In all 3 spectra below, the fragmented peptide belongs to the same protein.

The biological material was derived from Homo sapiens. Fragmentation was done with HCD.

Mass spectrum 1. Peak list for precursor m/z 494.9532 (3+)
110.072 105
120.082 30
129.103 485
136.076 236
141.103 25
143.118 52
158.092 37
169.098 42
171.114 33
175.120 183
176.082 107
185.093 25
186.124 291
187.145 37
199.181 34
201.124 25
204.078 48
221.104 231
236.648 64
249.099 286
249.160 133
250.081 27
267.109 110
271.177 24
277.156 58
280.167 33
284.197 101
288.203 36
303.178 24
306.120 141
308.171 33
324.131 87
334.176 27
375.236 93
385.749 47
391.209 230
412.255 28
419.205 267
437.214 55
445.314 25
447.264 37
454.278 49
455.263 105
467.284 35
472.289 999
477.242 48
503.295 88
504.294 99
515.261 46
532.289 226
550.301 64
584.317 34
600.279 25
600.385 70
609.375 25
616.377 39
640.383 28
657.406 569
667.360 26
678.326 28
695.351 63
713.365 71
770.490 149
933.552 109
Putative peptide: EHGIIYIGKPSLR (very high)
Fragment assignments:
110.072: immonium H
136.076: immonium Y
143.118: internal GI-CO
158.092: y1-NH3
171.114: internal GI
175.120: y1
185.093: internal PS
186.124: internal GK
201.124: internal SL
236.648: y4²⁺
249.099: b2-H2O
249.160: internal IY-CO
267.109: b2
271.177: y2-NH3
277.156: internal IY
284.197: internal GII
288.203: y2
306.120: b3-H2O
308.171: internal HGI
324.131: b3
334.176: internal YIG
375.236: y3
385.749: y7²⁺
419.205: b4-H2O
437.214: b4
447.264: internal GIIY
454.278: y4-H2O
455.263: y4-NH3
467.284: y8²⁺
472.289: y4
532.289: b5-H2O
550.301: b5
600.385: y5
640.383: y6-NH3
657.406: y6
695.351: b6-H2O
713.365: b6
770.490: y7
933.552: y8

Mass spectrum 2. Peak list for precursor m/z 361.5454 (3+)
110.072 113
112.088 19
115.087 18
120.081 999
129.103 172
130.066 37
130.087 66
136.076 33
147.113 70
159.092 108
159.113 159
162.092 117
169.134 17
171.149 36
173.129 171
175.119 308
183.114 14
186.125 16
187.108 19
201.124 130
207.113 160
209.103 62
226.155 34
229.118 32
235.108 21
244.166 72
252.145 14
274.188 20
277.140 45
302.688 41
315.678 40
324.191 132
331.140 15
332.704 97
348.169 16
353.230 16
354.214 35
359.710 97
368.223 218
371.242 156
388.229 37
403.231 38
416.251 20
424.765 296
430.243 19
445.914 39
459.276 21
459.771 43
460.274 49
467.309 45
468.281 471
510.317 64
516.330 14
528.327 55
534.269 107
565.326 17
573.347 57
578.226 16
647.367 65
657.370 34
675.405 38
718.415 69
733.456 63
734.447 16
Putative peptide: FSLAHRPVR (very high)
Fragment assignments:
110.072: immonium H
112.088: immonium R-NH3
120.081: immonium F
173.129: internal SL-CO
175.119: y1
183.114: internal SL-H2O
186.125: y3²⁺
201.124: internal SL
207.113: a2
209.103: internal AH
235.108: b2
274.188: y2
324.191: y5-NH3²⁺
332.704: y5²⁺
353.230: y3-H2O
354.214: y3-NH3
359.710: y6-NH3²⁺
368.223: y6²⁺
371.242: y3
416.251: y7-NH3²⁺
424.765: y7²⁺
459.276: y8-H2O²⁺
459.771: y8-NH3²⁺
460.274: y8-NH3²⁺ 13C
468.281: y8²⁺
510.317: y4-NH3
718.415: y6-NH3

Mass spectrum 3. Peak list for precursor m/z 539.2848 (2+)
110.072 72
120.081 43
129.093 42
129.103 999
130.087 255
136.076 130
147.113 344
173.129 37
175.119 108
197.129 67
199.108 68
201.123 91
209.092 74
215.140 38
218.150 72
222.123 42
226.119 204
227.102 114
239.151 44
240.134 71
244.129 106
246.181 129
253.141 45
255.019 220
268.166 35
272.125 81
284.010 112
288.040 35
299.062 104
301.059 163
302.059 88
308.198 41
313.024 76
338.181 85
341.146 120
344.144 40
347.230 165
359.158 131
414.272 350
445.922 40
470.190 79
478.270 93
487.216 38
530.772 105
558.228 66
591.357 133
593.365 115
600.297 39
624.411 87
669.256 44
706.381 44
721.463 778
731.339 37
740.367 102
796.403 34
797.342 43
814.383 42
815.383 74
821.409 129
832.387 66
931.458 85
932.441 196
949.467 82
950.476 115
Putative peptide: KQDDLMTVK (very high)
Fragment assignments:
129.103: y1-H2O
130.087: y1-NH3
147.113: y1
239.151: b2-H2O
240.134: b2-NH3
246.181: y2
344.144: internal DDL
347.230: y3
470.190: b4-NH3
478.270: y4
487.216: b4
530.772: parent-NH3²⁺
591.357: y5
600.297: b5
706.381: y6
731.339: b6
814.383: b7-H2O
821.409: y7
832.387: b7
931.458: b8
932.441: y8-NH3
949.467: y8

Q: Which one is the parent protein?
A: Calcium uptake protein 2, mitochondrial (MICU2, Q8IYU8).

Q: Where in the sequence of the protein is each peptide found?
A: EHGIIYIGKPSLR (74-86), KQDDLMTVK (206-214), FSLAHRPVR (338-346).

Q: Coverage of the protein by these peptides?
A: 31 of 434 amino acid residues (7%).